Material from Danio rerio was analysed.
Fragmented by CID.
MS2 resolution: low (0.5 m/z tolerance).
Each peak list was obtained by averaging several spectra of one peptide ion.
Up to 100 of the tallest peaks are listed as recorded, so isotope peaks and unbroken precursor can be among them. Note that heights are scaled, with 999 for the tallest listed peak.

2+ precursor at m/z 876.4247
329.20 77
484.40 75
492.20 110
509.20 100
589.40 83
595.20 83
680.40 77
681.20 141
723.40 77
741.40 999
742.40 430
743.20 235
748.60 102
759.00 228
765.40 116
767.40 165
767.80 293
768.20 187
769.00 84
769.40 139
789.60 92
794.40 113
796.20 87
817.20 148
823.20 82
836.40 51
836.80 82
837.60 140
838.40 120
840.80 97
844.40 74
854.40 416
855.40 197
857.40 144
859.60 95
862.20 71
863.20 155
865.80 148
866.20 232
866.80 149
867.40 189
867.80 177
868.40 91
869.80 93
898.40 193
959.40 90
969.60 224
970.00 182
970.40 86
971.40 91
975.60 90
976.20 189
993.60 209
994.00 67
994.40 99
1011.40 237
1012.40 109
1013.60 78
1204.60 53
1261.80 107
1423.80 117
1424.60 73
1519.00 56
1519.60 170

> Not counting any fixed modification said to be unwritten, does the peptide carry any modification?
Yes; carbamidomethylation on C11.

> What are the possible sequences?
TVQYGSFDIPC(cam)HLSK
Posterior probability: 0.99
Competing matches: none

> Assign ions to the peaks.
y6 741.40
y6 isotope 742.40
y7 854.40
b9 1011.40
y8 969.60
b9-H2O 993.60
y7 isotope 855.40
b8 898.40
y12 1423.80
b7-H2O 765.40
b4 492.20
b9 isotope 1012.40
y6-H2O 723.40
y4 484.40
b13 1519.00
y7-H2O 836.40

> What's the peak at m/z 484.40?
mz=484.40; ion=y4; description=the last 4 residues (HLSK), charge 1+

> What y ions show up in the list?
y4, y6, y7, y8 and y12.

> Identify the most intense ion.
Peak at m/z 741.40, assigned y6: the last 6 residues (PCHLSK), charge 1+.